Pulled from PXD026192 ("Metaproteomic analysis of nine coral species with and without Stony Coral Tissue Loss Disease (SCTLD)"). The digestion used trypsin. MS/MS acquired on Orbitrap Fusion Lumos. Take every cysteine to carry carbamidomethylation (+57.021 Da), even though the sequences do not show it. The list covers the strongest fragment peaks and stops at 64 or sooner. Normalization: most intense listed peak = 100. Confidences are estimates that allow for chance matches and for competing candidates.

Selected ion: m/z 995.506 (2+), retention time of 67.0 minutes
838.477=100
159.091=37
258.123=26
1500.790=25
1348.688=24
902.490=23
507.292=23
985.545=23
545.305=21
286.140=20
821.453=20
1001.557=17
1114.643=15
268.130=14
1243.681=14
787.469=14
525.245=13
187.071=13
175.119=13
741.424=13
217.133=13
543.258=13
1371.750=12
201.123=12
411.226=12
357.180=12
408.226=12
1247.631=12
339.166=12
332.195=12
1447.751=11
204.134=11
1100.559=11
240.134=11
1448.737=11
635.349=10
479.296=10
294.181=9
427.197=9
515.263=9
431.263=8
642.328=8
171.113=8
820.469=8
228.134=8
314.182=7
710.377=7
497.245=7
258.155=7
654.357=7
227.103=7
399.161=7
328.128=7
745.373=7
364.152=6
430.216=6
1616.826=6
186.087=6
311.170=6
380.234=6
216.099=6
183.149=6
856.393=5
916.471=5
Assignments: 204.134 y2 +GK; 332.195 y3 +Q; 431.263 y4 +V; 545.305 y5 +N; 741.424 y7 +PV; 838.477 y8 +P; 985.545 y9 +F; 1100.559 y10 +D; 1247.631 y11 +F; 1348.688 y12 +T; 1447.751 y13 +V; 902.490 y16^2 +VAW; 187.071 b2 +EG; 286.140 b3 +V; 357.180 b4 +A; 543.258 b5 +W; 642.328 b6 +V; 314.182 y3-H2O; 821.453 y8-NH3; 1616.826 y14-NH3; 268.130 b3-H2O; 339.166 b4-H2O; 525.245 b5-H2O; 515.263 a5; 171.113 int VA; 186.087 int QG; 201.123 int VT; 228.134 int VQ; 258.123 int AW; 294.181 int PPV; 311.170 int PVN; 364.152 int TFD; 408.226 int PPVN; 507.292 int PPVNV; 635.349 int PPVNVQ; 159.091 W immonium
Proposed sequence: EGVAWVTFDFPPVNVQGK
Confidence: 99%
Chemical formula: C94H136N22O26
Explained intensity: 68%
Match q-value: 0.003
Order not shown by the fragments: E1-G2, P12-V13, G17-K18